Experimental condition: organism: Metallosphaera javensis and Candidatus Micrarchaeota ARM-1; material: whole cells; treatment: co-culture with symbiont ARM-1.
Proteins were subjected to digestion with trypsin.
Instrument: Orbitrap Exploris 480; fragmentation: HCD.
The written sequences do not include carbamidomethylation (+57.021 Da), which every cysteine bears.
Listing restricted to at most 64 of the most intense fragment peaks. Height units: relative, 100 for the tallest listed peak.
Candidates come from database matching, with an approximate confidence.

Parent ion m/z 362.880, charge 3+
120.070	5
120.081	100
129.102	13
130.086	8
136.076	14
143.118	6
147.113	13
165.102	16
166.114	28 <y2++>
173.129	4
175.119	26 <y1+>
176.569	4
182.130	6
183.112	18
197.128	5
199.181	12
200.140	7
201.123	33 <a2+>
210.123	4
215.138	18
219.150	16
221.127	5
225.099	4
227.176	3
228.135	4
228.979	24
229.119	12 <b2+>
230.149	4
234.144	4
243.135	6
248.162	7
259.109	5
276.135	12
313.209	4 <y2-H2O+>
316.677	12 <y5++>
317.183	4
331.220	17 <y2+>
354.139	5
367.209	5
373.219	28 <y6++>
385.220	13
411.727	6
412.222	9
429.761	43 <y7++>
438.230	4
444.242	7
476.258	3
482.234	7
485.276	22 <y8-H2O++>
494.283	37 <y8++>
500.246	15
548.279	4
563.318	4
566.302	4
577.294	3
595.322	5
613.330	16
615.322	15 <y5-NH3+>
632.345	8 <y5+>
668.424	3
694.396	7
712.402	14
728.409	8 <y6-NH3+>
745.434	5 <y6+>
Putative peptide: VEIISVDRR, 0.99
PTMs: none | Elemental formula: C46H83N15O15 | Calculated monoisotopic mass: 1085.6193 Da | Explained intensity: 38% | Backbone bonds with an ion: 6 of 8 | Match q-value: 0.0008 | Observed mass: 1085.618 Da
Looks chimeric with: VFQVLDHTK/3 at m/z 362.87, with y1+ 147.113 | y2+ 248.162 | y3+ 385.220 | y4+ 500.246 | y5+ 613.330 | y6+ 712.402